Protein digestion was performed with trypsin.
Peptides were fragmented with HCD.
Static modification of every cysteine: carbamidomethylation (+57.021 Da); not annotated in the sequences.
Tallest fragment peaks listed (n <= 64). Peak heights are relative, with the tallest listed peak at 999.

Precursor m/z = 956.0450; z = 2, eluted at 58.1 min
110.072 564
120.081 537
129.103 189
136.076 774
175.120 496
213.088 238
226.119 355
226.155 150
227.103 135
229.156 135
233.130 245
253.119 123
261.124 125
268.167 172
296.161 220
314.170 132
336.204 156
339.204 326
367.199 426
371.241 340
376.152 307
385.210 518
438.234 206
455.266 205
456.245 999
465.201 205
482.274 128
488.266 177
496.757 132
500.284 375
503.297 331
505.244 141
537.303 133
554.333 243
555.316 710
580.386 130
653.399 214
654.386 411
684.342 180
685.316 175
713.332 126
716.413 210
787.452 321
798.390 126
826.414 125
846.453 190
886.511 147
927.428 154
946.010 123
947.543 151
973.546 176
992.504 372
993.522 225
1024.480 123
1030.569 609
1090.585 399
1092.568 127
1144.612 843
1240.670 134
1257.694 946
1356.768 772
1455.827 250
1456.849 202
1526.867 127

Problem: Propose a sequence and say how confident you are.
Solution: [Acetyl]-GITAAVVINGSVANVGGTLR - confident, 99%

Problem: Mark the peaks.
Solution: 175.120 = y1, 503.297 = y5, 716.413 = y7, 787.452 = y8, 886.511 = y9, 973.546 = y10, 1030.569 = y11, 1144.612 = y12, 1257.694 = y13, 1356.768 = y14, 1455.827 = y15, 1526.867 = y16, 314.170 = b3, 385.210 = b4, 456.245 = b5, 555.316 = b6, 654.386 = b7, 371.241 = y3-H2O, 1240.670 = y13-NH3, 296.161 = b3-H2O, 367.199 = b4-H2O, 438.234 = b5-H2O, 537.303 = b6-H2O

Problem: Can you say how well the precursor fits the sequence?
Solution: Using the theoretical m/z of 956.0365, one obtains an error of +8.9 ppm.

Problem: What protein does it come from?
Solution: Acyl-coenzyme A thioesterase 1 (ACOT1, Q86TX2), residues 247 to 266.